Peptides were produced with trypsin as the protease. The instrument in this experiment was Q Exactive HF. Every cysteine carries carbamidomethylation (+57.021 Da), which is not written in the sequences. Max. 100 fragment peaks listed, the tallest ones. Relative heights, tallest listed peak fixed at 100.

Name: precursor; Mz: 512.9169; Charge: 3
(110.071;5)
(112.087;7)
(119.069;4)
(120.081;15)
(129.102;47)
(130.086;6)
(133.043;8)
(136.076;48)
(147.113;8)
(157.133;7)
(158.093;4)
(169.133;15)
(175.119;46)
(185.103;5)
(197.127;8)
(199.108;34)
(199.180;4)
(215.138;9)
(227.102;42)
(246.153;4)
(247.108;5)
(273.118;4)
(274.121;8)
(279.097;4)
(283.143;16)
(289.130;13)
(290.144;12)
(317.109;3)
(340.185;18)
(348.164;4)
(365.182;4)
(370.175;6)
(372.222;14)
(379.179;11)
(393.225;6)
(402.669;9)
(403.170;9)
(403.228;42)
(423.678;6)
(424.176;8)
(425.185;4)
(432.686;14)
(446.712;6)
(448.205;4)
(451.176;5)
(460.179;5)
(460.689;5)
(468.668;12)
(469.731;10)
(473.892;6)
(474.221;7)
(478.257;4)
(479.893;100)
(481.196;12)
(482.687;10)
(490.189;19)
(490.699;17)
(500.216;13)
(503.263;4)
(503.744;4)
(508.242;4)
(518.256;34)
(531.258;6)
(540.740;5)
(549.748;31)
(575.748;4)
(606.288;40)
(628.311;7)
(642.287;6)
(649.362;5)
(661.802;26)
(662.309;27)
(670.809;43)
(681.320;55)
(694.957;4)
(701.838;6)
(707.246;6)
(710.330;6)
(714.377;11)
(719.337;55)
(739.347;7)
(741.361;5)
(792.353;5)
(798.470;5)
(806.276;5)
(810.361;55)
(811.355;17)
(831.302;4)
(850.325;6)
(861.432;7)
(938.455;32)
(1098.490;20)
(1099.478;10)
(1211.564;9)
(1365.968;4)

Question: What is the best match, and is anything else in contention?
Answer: VPELCKEYDIDR - 0.99

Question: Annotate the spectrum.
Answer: 112.087 is immonium R-NH3, 133.043 is immonium C(cam), 136.076 is immonium Y, 158.093 is y1-NH3, 169.133 is a2, 175.119 is y1, 197.127 is b2, 199.108 is int PE-CO, 227.102 is int PE, 273.118 is y2-NH3, 274.121 is int LC, 279.097 is int YD, 289.130 is int CK, 290.144 is y2, 340.185 is int PEL, 403.228 is y3, 469.731 is y7^2+, 479.893 is y11^3+, 500.216 is int PELC, 518.256 is y4, 531.258 is int ELCK, 540.740 is y8-H2O^2+, 549.748 is y8^2+, 606.288 is y9^2+, 628.311 is int PELCK, 661.802 is y10-H2O^2+, 662.309 is y10-H2O^2+ isotope, 670.809 is y10^2+, 681.320 is y5, 710.330 is y11-H2O^2+, 719.337 is y11^2+, 792.353 is y6-H2O, 810.361 is y6, 938.455 is y7, 1098.490 is y8, 1211.564 is y9